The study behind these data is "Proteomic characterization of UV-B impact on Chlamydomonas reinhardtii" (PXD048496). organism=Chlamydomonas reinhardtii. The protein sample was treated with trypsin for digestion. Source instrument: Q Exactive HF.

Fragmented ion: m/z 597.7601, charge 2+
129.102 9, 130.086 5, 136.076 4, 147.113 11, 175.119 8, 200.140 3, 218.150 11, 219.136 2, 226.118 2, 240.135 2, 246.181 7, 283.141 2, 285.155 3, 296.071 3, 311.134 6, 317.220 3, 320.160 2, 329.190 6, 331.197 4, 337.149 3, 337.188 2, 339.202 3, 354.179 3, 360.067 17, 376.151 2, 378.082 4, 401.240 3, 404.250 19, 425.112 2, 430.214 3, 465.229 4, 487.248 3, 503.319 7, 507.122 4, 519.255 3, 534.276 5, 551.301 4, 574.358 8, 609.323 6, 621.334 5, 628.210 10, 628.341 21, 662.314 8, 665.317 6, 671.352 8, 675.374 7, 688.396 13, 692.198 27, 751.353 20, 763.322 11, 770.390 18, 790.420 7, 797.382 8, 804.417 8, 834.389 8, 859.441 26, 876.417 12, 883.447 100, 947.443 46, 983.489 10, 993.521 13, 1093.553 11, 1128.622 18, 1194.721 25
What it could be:
#1 C[+39.9949]SM[+15.9949]ENAVSVAK, 75%
Peak labels: 147.113 y1 | 218.150 y2 | 317.220 y3 | 404.250 y4 | 503.319 y5 | 574.358 y6 | 688.396 y7 | 378.082 b3 | 507.122 b4 | 692.198 b6 | 129.102 y1-18 | 130.086 y1-17 | 200.140 y2-18 | 947.443 y9-17 | 360.067 b3-18 | 285.155 int. NAV